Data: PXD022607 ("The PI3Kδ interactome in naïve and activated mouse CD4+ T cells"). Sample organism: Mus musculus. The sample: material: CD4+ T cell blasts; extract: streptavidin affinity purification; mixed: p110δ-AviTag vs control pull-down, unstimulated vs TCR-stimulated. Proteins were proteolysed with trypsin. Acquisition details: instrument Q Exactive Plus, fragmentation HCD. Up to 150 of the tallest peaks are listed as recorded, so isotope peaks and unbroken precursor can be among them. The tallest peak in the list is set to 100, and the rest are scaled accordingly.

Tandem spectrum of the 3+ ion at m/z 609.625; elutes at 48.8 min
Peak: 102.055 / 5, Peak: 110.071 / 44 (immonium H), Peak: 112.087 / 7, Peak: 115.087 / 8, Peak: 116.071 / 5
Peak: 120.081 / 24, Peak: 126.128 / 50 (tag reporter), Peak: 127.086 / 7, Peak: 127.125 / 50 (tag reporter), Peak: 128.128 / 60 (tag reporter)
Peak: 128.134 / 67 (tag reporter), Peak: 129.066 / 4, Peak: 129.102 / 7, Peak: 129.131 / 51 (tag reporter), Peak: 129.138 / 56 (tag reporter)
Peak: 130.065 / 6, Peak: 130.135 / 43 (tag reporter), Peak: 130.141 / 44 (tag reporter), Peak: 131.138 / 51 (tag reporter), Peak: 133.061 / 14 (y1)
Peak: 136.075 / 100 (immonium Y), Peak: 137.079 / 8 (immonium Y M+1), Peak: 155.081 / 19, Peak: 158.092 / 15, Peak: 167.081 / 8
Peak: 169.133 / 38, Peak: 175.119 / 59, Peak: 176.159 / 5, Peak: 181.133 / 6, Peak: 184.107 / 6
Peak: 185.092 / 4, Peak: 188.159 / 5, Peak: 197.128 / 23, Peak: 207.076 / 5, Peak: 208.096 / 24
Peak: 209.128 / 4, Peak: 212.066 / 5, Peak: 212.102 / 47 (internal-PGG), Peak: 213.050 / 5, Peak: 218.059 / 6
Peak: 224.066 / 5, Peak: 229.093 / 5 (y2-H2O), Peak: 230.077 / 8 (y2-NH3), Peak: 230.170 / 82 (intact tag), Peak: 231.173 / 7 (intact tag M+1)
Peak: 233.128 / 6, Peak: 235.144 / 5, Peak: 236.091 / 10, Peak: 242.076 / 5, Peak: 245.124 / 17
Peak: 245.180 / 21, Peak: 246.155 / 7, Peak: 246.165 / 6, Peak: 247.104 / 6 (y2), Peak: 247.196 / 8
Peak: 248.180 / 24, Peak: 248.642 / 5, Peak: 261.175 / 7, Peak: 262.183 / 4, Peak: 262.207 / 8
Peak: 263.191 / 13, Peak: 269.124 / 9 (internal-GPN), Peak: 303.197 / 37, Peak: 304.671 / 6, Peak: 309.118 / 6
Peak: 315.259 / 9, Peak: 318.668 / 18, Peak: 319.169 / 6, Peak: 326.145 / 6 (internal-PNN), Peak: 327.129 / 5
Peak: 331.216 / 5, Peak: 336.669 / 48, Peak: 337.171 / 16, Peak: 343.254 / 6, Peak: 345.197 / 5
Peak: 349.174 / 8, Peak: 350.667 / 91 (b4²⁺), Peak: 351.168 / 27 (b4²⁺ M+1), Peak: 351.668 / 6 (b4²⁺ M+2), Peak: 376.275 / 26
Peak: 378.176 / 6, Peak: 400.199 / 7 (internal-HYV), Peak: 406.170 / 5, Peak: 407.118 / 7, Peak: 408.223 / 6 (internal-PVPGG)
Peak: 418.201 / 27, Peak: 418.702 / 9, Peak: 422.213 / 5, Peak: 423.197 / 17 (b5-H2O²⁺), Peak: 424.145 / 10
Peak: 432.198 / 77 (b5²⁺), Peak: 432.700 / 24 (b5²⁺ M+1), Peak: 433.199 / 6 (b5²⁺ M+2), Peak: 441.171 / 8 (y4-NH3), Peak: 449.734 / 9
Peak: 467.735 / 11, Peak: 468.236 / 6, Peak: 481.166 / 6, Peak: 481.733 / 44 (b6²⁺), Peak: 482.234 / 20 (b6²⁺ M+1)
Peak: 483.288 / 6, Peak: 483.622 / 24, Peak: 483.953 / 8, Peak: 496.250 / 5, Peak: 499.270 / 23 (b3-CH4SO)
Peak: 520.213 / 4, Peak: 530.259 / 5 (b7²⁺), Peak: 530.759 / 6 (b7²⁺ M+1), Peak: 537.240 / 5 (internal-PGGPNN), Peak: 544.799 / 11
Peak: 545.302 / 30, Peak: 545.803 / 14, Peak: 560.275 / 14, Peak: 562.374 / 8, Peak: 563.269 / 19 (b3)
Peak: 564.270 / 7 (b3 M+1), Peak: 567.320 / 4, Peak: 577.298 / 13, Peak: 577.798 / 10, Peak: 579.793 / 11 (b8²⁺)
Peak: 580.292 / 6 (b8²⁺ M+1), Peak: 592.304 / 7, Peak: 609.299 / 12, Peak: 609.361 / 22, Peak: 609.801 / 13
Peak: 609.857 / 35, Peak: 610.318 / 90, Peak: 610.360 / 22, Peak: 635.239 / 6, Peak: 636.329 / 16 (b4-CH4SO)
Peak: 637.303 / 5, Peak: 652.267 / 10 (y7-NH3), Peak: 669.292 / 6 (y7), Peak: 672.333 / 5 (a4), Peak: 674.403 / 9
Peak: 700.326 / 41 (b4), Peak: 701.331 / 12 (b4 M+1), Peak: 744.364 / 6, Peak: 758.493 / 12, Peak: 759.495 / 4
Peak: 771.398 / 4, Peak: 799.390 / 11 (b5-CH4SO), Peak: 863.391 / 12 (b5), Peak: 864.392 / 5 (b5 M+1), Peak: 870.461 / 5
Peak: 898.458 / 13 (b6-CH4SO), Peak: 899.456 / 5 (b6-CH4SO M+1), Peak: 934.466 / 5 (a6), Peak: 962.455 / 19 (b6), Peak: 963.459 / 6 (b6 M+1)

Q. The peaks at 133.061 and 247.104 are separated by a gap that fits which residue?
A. For a gap of 114.043, the match is asparagine (N), with residue mass 114.043.

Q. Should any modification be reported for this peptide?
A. Yes, it carries a TMT 6/10/11-plex tag on the N-terminus and oxidation on M1.

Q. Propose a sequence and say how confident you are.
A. {"[TMT6plex]-M[Oxidation]ADHYVPVPGGPNNN": "high, 99%"}

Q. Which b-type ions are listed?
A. b3, b4, b5, b6, b7 and b8.

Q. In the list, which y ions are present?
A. y1, y2 and y7.

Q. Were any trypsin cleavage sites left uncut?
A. None were missed.

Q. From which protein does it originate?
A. Acetyl-CoA carboxylase 1 (Acaca, Q5SWU9), residues 170 to 184.